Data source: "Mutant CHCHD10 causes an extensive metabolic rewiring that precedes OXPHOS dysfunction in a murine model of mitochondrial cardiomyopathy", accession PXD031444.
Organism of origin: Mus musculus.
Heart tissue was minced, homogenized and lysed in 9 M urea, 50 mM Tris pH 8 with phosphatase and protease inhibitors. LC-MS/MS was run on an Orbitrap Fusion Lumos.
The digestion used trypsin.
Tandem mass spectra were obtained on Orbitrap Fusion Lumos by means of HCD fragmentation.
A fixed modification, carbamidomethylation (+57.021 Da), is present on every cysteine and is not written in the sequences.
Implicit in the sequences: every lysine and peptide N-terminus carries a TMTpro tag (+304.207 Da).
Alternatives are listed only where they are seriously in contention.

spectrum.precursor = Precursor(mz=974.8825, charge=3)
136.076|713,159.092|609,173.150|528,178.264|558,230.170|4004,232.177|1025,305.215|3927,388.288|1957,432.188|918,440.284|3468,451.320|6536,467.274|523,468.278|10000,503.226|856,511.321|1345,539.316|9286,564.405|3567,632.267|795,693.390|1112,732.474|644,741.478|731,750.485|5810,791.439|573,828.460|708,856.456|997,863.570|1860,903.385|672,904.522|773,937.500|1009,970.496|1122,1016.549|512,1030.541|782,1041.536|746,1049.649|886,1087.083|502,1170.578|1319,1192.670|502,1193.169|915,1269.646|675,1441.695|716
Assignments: 451.320 is y1 +K, 564.405 is y2 +L, 750.485 is y3 +W, 863.570 is y4 +I, 1049.649 is y5 +W, 741.478 is y6^2 +K, 1192.670 is y15^2, 468.278 is b1 +Y, 539.316 is b2 +A, 693.390 is b4 +PG, 856.456 is b5 +Y, 970.496 is b6 +N, 1041.536 is b7 +A, 1170.578 is b8 +E, 1269.646 is b9 +V, 1441.695 is b11 +GD, 937.500 is b12^2 +K, 1030.541 is b13^2 +W, 1087.083 is b14^2 +I, 732.474 is y3-H2O, 440.284 is a1, 511.321 is a2, 828.460 is a5, 432.188 is internal PGYN, 503.226 is internal PGYNA, 632.267 is internal PGYNAE, 791.439 is internal GDKW, 136.076 is imm Y, 159.092 is imm W, 305.215 is intact tag, 1193.169 is y15^2+i
Sequence: YAPGYNAEVGDKWIWLK
Estimated probability: 99%
Molecular formula: C121[13C]21H211N25[15N]6O34 | Error: -0.2 ppm | Cleavages seen: 14 of 16 | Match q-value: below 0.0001 | Source protein: NADH dehydrogenase [ubiquinone] 1 alpha subcomplex subunit 10, mitochondrial (Ndufa10, Q99LC3) | Protein positions: 339-355 | Protein's organism: Mus musculus | Order not fixed by the main ion series: P3-G4, G10-D11